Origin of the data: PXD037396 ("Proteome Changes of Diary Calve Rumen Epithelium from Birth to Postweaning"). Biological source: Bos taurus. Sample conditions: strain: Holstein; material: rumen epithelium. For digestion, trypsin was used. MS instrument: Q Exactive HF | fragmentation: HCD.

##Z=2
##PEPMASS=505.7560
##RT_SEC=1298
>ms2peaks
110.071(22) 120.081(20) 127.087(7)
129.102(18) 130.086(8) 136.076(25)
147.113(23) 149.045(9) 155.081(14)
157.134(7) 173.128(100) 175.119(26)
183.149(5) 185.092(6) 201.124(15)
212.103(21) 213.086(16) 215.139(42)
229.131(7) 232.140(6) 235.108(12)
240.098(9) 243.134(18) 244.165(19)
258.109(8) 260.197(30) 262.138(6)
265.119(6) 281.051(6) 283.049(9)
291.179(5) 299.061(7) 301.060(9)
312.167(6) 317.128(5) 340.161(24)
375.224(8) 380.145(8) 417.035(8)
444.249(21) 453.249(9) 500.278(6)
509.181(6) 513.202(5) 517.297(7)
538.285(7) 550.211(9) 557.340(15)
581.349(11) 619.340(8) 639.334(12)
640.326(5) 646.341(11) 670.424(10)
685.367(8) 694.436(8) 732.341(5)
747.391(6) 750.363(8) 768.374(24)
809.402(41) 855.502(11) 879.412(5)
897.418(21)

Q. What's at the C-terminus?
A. It is lysine (K).

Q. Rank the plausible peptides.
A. LEETYDLK, 99%

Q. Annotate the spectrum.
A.
  129.102 y1-H2O
  130.086 y1-NH3
  136.076 imm. Y
  147.113 y1
  215.139 a2
  243.134 b2
  260.197 y2
  375.224 y3
  380.145 int(TYD)
  538.285 y4
  639.334 y5
  750.363 y6-H2O
  768.374 y6
  879.412 y7-H2O
  897.418 y7

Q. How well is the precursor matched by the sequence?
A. Compared with the calculated m/z (505.7557), the error amounts to +0.6 ppm.